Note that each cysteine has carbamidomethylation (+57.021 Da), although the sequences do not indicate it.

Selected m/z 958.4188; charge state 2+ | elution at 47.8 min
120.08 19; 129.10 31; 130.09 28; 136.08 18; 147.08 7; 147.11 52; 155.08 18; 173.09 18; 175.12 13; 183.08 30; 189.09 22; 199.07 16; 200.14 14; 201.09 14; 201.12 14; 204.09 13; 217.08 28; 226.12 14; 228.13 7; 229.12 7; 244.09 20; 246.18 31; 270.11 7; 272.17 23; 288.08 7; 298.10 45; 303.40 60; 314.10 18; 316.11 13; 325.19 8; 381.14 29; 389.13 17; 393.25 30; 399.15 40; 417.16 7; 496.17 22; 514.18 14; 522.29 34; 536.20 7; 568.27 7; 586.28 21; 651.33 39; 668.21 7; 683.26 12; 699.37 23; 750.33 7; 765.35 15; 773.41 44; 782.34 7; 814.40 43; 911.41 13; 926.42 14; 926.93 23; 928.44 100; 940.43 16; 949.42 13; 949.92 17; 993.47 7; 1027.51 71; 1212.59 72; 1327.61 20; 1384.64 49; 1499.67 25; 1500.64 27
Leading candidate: EADTDGDGQVNYEEFVK [0.99]
Molecular formula: C81H118N20O34
Mass error: +5.8 ppm
Explained intensity: 65%
Bonds covered: 14 of 16
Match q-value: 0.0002
From protein: Calmodulin (3, A0A2B4SJR0)
Location: 128-144
Order not fixed by the main ion series: E1-A2, G8-Q9
Labelled peaks: 928.44 -> y7 | 1212.59 -> y10 | 1027.51 -> y8 | 147.11 -> y1 | 1384.64 -> y12 | 298.10 -> b3-H2O | 814.40 -> y6 | 399.15 -> b4-H2O | 651.33 -> y5 | 522.29 -> y4 | 246.18 -> y2 | 129.10 -> y1-H2O | 183.08 -> b2-H2O | 393.25 -> y3 | 130.09 -> y1-NH3 | 217.08 -> internal-DT | 1499.67 -> y13 | 189.09 -> internal-DT-CO | 1327.61 -> y11 | 120.08 -> F immonium | 173.09 -> a2 | 136.08 -> Y immonium | 389.13 -> internal-DTDG | 199.07 -> internal-DT-H2O | 201.09 -> b2 | 514.18 -> b5-H2O | 200.14 -> internal-QV-CO | 316.11 -> b3 | 911.41 -> y7-NH3 | 228.13 -> internal-QV | 288.08 -> internal-DGD | 417.16 -> b4 | 750.33 -> y13++ | 536.20 -> internal-NYEE

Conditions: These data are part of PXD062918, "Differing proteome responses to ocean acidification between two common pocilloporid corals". The sample comes from Stylophora pistillata. The sample: material: whole body tissue; treatment: seawater pCO2 ~480 ppm (control); time: 62 days; medium: seawater at 28 C; method: Q Exactive HF, label-free. Digestion was done with trypsin. Fragmentation method: HCD.